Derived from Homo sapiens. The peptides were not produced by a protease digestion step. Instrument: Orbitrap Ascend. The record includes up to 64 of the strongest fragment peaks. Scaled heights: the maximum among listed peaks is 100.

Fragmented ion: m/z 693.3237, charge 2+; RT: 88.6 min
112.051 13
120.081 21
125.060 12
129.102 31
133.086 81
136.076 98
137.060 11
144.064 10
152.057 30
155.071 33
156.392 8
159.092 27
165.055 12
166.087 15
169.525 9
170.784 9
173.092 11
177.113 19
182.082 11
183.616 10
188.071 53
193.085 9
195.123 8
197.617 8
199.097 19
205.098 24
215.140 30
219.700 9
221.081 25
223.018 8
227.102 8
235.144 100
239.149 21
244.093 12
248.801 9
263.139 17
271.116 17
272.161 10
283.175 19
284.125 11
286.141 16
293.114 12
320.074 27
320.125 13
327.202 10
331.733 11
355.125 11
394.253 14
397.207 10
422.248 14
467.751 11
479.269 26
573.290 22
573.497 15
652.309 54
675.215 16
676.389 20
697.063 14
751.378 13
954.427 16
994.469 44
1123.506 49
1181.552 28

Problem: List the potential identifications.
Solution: VYEDQVGKFDW
How sure: 99%

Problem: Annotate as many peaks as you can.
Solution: 235.144 = a2 | 136.076 = imm Y | 652.309 = y5 | 1123.506 = y9 | 994.469 = y8 | 1181.552 = b10 | 159.092 = imm W | 205.098 = y1 | 120.081 = imm F | 263.139 = b2 | 751.378 = y6 | 320.125 = y2

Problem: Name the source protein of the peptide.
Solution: ER membrane protein complex subunit 1 (EMC1, Q8N766), residues 22 to 32.

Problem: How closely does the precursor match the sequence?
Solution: The calculated m/z is 693.3222, so the error is +2.1 ppm.

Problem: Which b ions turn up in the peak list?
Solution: b2 and b10.

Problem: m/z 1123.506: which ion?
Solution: The ion at m/z 1123.506 is y9, corresponding to the last 9 residues (EDQVGKFDW), charge 1+.